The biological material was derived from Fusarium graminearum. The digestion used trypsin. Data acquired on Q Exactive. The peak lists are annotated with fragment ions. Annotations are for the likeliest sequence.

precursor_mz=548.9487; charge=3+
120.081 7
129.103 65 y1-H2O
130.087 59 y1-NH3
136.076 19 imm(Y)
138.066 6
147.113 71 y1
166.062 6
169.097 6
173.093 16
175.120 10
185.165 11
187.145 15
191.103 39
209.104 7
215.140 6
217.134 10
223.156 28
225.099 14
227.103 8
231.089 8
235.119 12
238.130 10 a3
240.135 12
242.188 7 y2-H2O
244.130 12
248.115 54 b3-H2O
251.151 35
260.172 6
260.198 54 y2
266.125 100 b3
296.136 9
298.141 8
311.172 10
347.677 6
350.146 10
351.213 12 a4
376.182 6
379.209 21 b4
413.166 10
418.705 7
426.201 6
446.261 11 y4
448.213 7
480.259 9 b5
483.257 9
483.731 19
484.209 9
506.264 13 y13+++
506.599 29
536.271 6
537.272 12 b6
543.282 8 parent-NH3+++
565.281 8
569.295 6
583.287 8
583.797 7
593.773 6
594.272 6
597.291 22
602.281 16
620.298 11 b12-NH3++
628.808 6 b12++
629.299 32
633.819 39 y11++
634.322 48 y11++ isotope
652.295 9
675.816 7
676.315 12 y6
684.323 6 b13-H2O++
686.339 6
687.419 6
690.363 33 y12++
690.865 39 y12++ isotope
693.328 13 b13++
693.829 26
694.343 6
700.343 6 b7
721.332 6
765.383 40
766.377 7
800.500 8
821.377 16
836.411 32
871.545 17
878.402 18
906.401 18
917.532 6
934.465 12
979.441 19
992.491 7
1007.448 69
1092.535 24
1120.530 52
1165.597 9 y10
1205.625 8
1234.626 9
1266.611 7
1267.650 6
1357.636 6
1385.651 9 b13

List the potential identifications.
GAHLTGYIRDDGEIK [confident]